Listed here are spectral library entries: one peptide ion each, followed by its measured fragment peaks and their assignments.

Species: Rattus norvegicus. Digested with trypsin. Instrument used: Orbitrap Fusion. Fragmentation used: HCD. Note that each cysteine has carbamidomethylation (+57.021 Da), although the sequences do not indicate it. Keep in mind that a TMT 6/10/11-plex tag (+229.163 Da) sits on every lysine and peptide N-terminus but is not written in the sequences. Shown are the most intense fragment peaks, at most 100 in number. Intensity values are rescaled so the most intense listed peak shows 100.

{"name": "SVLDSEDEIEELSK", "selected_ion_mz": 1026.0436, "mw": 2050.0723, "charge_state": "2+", "data": {"120.081": 2,"138.055": 2,"158.136": 2,"159.092": 1,"173.149": 6,"175.156": 4,"176.159": 6,"185.165": 2,"186.153": 7,"188.159": 13,"188.166": 1,"197.128": 2,"199.071": [2, "int(SE-H2O)"],"201.082": 1,"203.066": [2, "int(DS)"],"215.139": [3, "int(EI-CO)"],"217.082": [4, "int(SE)"],"227.067": [2, "int(ED-H2O)"],"229.118": [2, "int(LD)"],"229.167": 3,"230.170": [100, "intact tag"],"230.176": 5,"241.082": [2, "int(EE-H2O)"],"243.134": [6, "int(EI)"],"245.077": [8, "int(ED)"],"248.181": 14,"259.092": [3, "int(EE)"],"287.192": 4,"289.207": [19, "a1+"],"298.140": 2,"299.192": 3,"305.182": 2,"313.244": 2,"314.098": [4, "int(DSE-H2O)"],"317.202": [58, "b1+"],"328.186": [2, "int(VLD)"],"331.255": 3,"332.109": [6, "int(DSE)"],"340.150": [2, "int(DEI-H2O)"],"358.161": [2, "int(DEI)"],"370.266": 4,"372.177": [3, "int(EIE)"],"374.120": [1, "int(EDE)"],"376.276": [22, "y1+"],"388.276": [27, "a2+"],"398.260": [7, "b2-H2O+"],"415.268": 2,"415.287": 4,"416.271": [39, "b2+"],"429.124": 2,"445.297": [1, "y2-H2O+"],"447.136": [3, "int(DSED)"],"461.151": [3, "int(SEDE)"],"463.308": [20, "y2+"],"469.195": 2,"501.360": [6, "a3+"],"505.768": 1,"529.355": [20, "b3+"],"556.223": 2,"560.221": 2,"572.396": 3,"574.236": 2,"576.178": 3,"576.392": [14, "y3+"],"606.336": 1,"626.368": [2, "b4-H2O+"],"644.382": [51, "b4+"],"659.289": 1,"687.422": [2, "y4-H2O+"],"689.262": 2,"703.418": [2, "a5+"],"705.435": [9, "y4+"],"713.405": [2, "b5-H2O+"],"731.413": [7, "b5+"],"814.451": 2,"816.464": [3, "y5-H2O+"],"832.459": [4, "a6+"],"834.477": [8, "y5+"],"842.445": [2, "b6-H2O+"],"850.294": 1,"860.456": [6, "b6+"],"908.999": 1,"947.561": [3, "y6+"],"957.472": [3, "b7-H2O+"],"967.497": 1,"975.484": [32, "b7+"],"1058.520": 1,"1058.596": [2, "y7-H2O+"],"1076.531": [6, "a8+"],"1076.605": [3, "y7+"],"1086.517": [3, "b8-H2O+"],"1104.525": [19, "b8+"],"1171.599": 1,"1189.615": [3, "a9+"],"1217.607": [5, "b9+"],"1300.626": 1,"1320.660": 1,"1346.649": [4, "b10+"],"1407.701": [3, "y10+"],"1475.699": [3, "b11+"]}}
Confidence: 99%